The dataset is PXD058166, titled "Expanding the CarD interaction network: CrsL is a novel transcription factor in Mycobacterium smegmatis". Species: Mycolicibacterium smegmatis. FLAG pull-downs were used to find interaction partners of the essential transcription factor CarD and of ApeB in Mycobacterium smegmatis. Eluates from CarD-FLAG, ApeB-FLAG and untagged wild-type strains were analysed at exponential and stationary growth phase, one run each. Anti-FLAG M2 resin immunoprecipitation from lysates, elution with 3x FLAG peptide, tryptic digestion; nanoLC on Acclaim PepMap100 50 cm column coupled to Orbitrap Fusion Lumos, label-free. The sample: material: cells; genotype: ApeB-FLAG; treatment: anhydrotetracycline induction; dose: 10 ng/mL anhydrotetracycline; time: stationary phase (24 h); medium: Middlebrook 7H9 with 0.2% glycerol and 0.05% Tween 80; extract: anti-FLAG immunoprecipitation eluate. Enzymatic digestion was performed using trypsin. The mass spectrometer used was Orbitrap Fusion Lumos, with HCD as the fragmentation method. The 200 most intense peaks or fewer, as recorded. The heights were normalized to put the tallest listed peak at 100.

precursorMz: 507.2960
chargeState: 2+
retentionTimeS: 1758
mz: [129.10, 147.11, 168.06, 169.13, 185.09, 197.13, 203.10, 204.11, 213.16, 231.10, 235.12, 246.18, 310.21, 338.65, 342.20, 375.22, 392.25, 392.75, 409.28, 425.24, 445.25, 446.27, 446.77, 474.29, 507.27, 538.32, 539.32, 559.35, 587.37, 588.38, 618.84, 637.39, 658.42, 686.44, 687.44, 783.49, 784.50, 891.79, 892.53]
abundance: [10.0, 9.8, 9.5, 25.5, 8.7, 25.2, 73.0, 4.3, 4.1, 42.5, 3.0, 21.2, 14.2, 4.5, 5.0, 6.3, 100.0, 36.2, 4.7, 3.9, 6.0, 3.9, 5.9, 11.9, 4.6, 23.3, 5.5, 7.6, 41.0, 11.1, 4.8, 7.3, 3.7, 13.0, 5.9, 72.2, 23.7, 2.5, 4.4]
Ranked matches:
1) TEPVIVEVK (very strong)
Formula: C46H80N10O15; Precursor error: -3.0 ppm; Share of listed intensity explained: 89%; Bonds covered: 7 of 8
Marked peaks:
129.10 y1-H2O
147.11 y1
169.13 int PV-CO
197.13 int PV
203.10 a2
204.11 a2 isotope
213.16 int VI
231.10 b2
246.18 y2
310.21 int PVI
342.20 int IVE
375.22 y3
392.25 y7 2+
392.75 y7 2+ isotope
409.28 int PVIV
474.29 y4
538.32 int PVIVE
539.32 int PVIVE isotope
587.37 y5
588.38 y5 isotope
637.39 int PVIVEV
686.44 y6
687.44 y6 isotope
783.49 y7
784.50 y7 isotope